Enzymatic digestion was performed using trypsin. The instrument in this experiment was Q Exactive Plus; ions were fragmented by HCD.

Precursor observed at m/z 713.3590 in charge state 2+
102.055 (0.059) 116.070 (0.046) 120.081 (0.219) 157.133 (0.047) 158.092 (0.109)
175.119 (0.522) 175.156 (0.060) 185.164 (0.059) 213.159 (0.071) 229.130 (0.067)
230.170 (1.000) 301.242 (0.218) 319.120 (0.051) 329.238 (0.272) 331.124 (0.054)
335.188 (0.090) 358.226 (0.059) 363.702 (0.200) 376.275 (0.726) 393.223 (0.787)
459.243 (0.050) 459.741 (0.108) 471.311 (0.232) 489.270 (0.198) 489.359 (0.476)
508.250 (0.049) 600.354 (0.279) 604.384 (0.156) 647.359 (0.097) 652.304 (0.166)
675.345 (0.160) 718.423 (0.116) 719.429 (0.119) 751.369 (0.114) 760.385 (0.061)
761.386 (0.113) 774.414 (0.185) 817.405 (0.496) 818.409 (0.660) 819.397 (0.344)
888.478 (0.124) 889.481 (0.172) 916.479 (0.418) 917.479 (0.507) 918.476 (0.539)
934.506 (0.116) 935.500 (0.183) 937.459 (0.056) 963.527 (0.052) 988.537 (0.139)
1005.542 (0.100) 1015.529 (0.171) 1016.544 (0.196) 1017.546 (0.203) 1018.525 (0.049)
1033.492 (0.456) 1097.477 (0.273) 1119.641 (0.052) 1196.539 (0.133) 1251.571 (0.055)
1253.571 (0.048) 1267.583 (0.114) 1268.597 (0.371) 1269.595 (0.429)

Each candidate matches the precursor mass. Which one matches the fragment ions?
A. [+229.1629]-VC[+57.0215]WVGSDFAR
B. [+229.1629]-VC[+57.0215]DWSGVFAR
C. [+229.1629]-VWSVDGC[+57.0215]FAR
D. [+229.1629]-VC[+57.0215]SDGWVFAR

The answer is A.

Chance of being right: 0.99
What each peak is:
- F immonium, 120.081
- y1-NH3, 158.092
- y1, 175.119
- y2-NH3, 229.130
- intact tag, 230.170
- a1, 301.242
- b1, 329.238
- y3, 393.223
- b2, 489.270
- y4, 508.250
- a3, 647.359
- y6, 652.304
- b3, 675.345
- y7, 751.369
- b4, 774.414
- b6, 918.476
- y8, 937.459
- b7, 1033.492
- y9, 1097.477